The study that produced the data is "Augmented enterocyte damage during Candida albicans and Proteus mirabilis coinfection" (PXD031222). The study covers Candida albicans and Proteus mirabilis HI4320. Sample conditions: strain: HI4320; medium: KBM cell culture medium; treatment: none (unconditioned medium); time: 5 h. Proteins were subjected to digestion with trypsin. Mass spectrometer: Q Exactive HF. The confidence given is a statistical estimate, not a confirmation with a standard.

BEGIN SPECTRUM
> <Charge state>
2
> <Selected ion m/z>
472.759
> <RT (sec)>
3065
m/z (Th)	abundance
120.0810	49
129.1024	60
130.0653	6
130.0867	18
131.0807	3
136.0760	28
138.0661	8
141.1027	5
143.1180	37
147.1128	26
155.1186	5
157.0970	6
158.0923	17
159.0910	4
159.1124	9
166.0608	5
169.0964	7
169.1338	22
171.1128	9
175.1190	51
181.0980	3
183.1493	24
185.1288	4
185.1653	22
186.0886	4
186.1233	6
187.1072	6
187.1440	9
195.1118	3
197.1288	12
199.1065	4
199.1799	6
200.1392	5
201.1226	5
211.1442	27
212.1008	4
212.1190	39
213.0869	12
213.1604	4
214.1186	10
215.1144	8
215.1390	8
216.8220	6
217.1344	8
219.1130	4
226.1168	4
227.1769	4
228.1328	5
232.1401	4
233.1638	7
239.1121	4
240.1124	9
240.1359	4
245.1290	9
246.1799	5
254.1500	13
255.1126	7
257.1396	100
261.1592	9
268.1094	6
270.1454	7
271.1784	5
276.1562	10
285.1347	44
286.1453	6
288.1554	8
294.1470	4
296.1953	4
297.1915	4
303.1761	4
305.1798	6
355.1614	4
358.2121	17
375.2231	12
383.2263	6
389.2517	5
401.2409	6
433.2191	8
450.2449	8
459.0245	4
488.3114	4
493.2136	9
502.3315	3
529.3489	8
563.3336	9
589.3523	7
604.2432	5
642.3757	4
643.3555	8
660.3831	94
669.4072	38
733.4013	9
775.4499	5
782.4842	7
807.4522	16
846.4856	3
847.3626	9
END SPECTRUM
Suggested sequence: HFPLFAGR - 0.99
Modified residues: none; Theoretical neutral mass: 943.5028 Da; Explained intensity: 36%; Bonds covered: 7 of 7; Source protein: Acetolactate synthase, catabolic (budB, B4EVP3); Taxon: Proteus mirabilis; Neutral mass: 943.503 Da; Stretches of unproven order: none
Fragment annotation:
- 120.0810: Imm-F
- 158.0923: y1-17
- 175.1190: y1
- 215.1144: y2-17
- 232.1401: y2
- 257.1396: a2
- 285.1347: b2
- 303.1761: y3
- 358.2121: internal-FPL
- 433.2191: y4-17
- 450.2449: y4
- 563.3336: y5
- 643.3555: y6-17
- 660.3831: y6
- 807.4522: y7